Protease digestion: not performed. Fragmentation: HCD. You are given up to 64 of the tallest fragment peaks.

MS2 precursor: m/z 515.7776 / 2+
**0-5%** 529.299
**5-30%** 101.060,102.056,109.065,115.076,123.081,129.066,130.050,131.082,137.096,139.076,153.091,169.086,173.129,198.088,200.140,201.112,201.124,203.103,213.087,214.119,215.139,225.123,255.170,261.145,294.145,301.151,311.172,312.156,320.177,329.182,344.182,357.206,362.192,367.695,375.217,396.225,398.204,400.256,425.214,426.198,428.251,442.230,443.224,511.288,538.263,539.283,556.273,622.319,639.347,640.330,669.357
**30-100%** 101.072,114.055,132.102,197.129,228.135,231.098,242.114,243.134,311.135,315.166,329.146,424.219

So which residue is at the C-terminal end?
Residue: leucine or isoleucine (L/I).

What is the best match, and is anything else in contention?
(ac)-AQSINITEL
Confidence: secure, 99%
Not ruled out: none

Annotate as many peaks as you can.
101.072 → immonium Q
102.056 → immonium E
114.055 → b1
132.102 → y1
173.129 → SI-CO internal
197.129 → IT-H2O internal
200.140 → IN-CO internal
201.124 → SI internal
203.103 → TE-CO internal
213.087 → TE-H2O internal
214.119 → a2
215.139 → IT internal
228.135 → IN internal
231.098 → TE internal
242.114 → b2
243.134 → y2-H2O
261.145 → y2
301.151 → a3
311.135 → b3-H2O
311.172 → QSI-H2O internal
315.166 → SIN internal
329.146 → b3
329.182 → QSI internal
344.182 → y3-H2O
362.192 → y3
424.219 → b4-H2O
428.251 → SINI internal
442.230 → b4
443.224 → QSIN internal
538.263 → b5-H2O
556.273 → b5
669.357 → b6

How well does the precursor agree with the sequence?
Calc. m/z 515.7744, error +6.2 ppm.

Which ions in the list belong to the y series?
y1, y2 and y3.

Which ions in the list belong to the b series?
b1, b2, b3, b4, b5 and b6.